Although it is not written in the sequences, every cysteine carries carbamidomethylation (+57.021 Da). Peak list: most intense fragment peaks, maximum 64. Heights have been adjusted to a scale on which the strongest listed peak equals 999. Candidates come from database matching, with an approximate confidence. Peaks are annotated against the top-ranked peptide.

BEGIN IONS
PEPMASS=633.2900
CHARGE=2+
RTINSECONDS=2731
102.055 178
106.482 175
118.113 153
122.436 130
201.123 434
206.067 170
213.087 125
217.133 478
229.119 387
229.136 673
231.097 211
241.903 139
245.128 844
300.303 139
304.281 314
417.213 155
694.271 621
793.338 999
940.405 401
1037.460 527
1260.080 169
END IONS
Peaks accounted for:
  793.338 y6+
  245.128 internal-PF
  694.271 y5+
  1037.460 y8+
  217.133 internal-PF-CO
  201.123 a2+
  940.405 y7+
  229.119 b2+
  102.055 immonium E
Candidate: VEPFVCAQCR 90%
PTMs: only the fixed ones | Elemental formula: C53H84N16O16S2 | Backbone bonds with an ion: 4 of 9 | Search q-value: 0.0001 | Protein match: Transcriptional repressor p66-beta (GATAD2B, Q8WXI9) | Location: 415-424 | Species: Homo sapiens | Precursor neutral mass: 1264.565 Da | Order not shown by the fragments: V1-E2, C6-R10

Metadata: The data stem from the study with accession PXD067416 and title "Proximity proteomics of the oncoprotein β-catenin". The biological source of the sample is Homo sapiens. The sample: strain: HEK293T; material: cells, streptavidin pull-down of biotinylated proteins; treatment: biotin; dose: 500 µM biotin; time: 0.5 h biotin labelling; medium: DMEM with 10% fetal bovine serum. The protein sample was treated with trypsin for digestion. MS/MS on LTQ Orbitrap Velos, fragmentation by HCD.